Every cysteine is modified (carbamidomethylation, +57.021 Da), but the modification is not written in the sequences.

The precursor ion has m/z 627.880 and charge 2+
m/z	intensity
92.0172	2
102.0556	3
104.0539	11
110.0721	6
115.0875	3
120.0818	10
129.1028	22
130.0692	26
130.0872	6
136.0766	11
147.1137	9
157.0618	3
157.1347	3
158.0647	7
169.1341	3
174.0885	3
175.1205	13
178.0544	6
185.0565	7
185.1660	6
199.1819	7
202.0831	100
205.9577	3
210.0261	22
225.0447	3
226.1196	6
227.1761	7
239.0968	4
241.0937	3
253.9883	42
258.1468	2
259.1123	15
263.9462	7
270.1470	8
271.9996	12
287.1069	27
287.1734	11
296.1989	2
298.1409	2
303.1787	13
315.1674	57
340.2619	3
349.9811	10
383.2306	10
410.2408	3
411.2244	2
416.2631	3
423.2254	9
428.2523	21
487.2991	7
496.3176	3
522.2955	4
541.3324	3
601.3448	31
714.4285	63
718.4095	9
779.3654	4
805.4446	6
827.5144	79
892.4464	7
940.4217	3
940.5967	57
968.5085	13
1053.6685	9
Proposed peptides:
- SNILLLNALGAR - confident
PTMs: none | Bond coverage: 9 of 11 | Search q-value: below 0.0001 | Observed mass: 1253.745 Da | Order not fixed by the main ion series: S1-N2, G10-A11
Fragment ions:
92.0172	2	none
102.0556	3	none
104.0539	11	none
110.0721	6	none
115.0875	3	none
120.0818	10	none
129.1028	22	none
130.0692	26	none
130.0872	6	none
136.0766	11	none
147.1137	9	none
157.0618	3	none
157.1347	3	none
158.0647	7	none
169.1341	3	none
174.0885	3	a2
175.1205	13	y1
178.0544	6	none
185.0565	7	b2-NH3
185.1660	6	none
199.1819	7	internal IL-CO
202.0831	100	b2
205.9577	3	none
210.0261	22	none
225.0447	3	none
226.1196	6	none
227.1761	7	internal IL
239.0968	4	none
241.0937	3	none
253.9883	42	none
258.1468	2	none
259.1123	15	none
263.9462	7	none
270.1470	8	none
271.9996	12	none
287.1069	27	none
287.1734	11	a3
296.1989	2	none
298.1409	2	b3-NH3
303.1787	13	y3
315.1674	57	b3
340.2619	3	internal ILL
349.9811	10	none
383.2306	10	none
410.2408	3	b4-H2O
411.2244	2	b4-NH3
416.2631	3	y4
423.2254	9	none
428.2523	21	b4
487.2991	7	y5
496.3176	3	none
522.2955	4	none
541.3324	3	b5
601.3448	31	y6
714.4285	63	y7
718.4095	9	none
779.3654	4	none
805.4446	6	none
827.5144	79	y8
892.4464	7	none
940.4217	3	none
940.5967	57	y9
968.5085	13	none
1053.6685	9	none

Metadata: Proteolysis: trypsin. Instrument for these spectra: Q Exactive.